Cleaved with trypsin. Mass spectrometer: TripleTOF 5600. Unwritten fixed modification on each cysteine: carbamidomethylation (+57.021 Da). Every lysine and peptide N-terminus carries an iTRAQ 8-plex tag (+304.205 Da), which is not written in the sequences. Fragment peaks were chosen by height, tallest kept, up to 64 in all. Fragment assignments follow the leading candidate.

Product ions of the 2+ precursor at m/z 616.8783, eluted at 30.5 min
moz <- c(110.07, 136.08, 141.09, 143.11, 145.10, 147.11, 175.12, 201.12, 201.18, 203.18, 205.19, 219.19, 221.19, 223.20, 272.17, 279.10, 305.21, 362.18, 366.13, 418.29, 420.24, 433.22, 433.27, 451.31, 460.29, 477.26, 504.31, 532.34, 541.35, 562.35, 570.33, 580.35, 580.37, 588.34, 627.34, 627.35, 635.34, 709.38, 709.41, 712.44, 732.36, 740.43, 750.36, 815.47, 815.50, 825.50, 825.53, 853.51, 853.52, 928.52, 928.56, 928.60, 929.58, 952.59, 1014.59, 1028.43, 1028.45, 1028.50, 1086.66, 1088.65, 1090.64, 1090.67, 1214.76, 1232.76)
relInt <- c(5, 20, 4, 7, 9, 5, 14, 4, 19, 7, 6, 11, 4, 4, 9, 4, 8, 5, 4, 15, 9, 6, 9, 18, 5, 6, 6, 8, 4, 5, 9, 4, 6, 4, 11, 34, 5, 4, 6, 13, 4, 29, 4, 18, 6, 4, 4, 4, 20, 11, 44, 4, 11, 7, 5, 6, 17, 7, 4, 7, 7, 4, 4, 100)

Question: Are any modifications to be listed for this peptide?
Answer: No, none.

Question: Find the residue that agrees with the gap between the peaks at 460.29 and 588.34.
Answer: The residue matching the gap of 128.05 is glutamine (Q), residue mass 128.06.

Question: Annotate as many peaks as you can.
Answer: 1232.76 -> p | 928.56 -> b6-NH3 | 815.47 -> y7 | 418.29 -> b1 | 175.12 -> y1 | 570.33 -> y5-H2O | 305.21 -> tag ion | 532.34 -> b2 | 460.29 -> y4 | 588.34 -> y5

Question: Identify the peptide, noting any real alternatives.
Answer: LNLQTALR
Estimated probability: 90%

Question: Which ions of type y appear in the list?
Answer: y1, y4, y5 and y7.